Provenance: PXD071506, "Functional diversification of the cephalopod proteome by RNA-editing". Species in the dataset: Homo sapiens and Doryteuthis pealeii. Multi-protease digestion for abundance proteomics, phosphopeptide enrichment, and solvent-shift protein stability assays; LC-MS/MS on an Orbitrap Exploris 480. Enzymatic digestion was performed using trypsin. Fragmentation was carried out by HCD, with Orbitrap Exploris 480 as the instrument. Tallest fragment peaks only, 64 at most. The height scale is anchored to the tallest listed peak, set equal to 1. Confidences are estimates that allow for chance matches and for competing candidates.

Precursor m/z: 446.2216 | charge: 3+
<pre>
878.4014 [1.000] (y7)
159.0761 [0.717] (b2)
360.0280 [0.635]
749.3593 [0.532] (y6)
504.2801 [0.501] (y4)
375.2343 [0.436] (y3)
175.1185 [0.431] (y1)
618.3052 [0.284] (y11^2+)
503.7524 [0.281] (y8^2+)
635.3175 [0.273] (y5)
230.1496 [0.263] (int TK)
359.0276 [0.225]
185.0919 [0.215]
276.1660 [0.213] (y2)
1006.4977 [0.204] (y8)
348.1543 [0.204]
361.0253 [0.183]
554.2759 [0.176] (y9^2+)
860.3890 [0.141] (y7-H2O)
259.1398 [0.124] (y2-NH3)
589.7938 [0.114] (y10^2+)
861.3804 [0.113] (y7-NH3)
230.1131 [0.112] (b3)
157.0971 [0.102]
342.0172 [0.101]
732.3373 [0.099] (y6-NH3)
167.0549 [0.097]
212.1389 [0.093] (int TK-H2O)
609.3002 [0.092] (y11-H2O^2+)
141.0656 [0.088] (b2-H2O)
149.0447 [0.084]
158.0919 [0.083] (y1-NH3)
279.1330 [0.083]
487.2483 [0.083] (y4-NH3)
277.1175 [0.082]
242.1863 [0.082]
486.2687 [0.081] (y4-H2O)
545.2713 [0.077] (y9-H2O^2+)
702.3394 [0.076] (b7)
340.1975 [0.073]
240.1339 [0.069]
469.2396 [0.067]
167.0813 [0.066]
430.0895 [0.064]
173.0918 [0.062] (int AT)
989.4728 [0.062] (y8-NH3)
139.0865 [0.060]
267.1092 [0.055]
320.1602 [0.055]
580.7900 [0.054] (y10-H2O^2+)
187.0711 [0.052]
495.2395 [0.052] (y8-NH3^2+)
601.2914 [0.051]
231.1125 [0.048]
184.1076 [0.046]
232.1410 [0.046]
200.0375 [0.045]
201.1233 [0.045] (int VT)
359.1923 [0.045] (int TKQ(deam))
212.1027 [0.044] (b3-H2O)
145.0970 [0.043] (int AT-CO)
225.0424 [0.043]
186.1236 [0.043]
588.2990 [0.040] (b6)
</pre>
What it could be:
#1 TGATKQ(deam)NMEVTR: almost certain
PTMs: deamidation on Q6
Calculated mass: 1335.6453 Da
Order not fixed by the main ion series: none